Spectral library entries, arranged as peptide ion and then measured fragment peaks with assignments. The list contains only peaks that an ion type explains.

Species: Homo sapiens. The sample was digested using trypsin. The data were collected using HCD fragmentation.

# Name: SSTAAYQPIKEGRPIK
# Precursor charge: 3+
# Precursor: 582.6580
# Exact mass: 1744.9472
|Mass|height|assignment|
|:-:|:-:|:-:|
|129.103|270|y1-H2O|
|136.076|271|immonium Y|
|145.098|150|TA-CO internal|
|147.077|277|a2|
|155.082|82|TA-H2O internal|
|173.093|185|TA internal|
|175.072|221|b2|
|226.119|95|QP internal|
|244.130|125|TAA internal|
|258.109|296|b3-H2O|
|292.130|183|YQ internal|
|329.146|107|b4-H2O|
|519.330|386|y9 2+|
|570.373|139|y5|
|574.351|96|y10-H2O 2+|
|574.850|234|y10-NH3 2+|
|664.888|410|y11 2+|
|699.420|172|y6|
|700.409|999|y12 2+|
|735.926|929|y13 2+|
|786.449|542|y14 2+|
|827.510|236|y7|
|1037.650|784|y9|
Conf.: secure

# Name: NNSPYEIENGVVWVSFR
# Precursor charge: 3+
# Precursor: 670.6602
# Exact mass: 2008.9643
|Mass|height|assignment|
|:-:|:-:|:-:|
|159.091|199|immonium W|
|175.118|271|y1|
|212.065|110|b2-NH3|
|229.092|246|b2|
|243.133|85|EI internal|
|258.159|92|VW-CO internal|
|286.153|142|VW internal|
|316.124|96|b3|
|322.186|85|y2|
|339.172|88|y5-NH3 2+|
|390.164|218|PYE internal|
|409.217|280|y3|
|508.285|466|y4|
|694.364|776|y5|
|705.280|87|b6|
|793.431|999|y6|
|949.520|147|y8|
|1063.561|136|y9|
Conf.: secure